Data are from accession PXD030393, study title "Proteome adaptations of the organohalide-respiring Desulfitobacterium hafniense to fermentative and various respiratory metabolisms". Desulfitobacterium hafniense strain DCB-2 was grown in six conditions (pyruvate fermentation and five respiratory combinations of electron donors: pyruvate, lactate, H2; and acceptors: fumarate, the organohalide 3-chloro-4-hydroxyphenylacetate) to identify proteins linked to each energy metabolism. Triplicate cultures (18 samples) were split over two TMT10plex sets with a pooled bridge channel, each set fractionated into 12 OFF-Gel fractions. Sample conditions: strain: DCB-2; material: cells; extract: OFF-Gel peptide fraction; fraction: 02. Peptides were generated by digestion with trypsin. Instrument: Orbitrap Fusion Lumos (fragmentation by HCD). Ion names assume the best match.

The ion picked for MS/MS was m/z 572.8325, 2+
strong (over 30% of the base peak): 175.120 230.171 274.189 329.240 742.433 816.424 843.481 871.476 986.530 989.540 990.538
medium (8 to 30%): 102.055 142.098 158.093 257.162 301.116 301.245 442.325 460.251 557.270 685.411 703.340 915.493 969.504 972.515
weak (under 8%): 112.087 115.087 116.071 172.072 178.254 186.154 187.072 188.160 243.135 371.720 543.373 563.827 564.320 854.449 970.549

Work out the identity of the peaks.
E immonium 102.055
R-NH3 immonium 112.087
y1-NH3 158.093
internal NG 172.072
y1 175.120
internal GE 187.072
tag ion 230.171
internal LE 243.135
y2-NH3 257.162
y2 274.189
internal ENG 301.116
a1 301.245
b1 329.240
b2 442.325
y4 460.251
a3 543.373
y5-NH3 557.270
prec-H2O 2+ 563.827
prec-NH3 2+ 564.320
b4 685.411
y6 703.340
b5 742.433
y7 816.424
a6 843.481
b6-NH3 854.449
b6 871.476
b7 970.549

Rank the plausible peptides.
- [TMT6plex]-VLENGEVR	near certain, 99%

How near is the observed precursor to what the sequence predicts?
The mass error is +4.7 ppm, as the calculated m/z is 572.8298.

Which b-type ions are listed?
b1, b2, b4, b5, b6 and b7.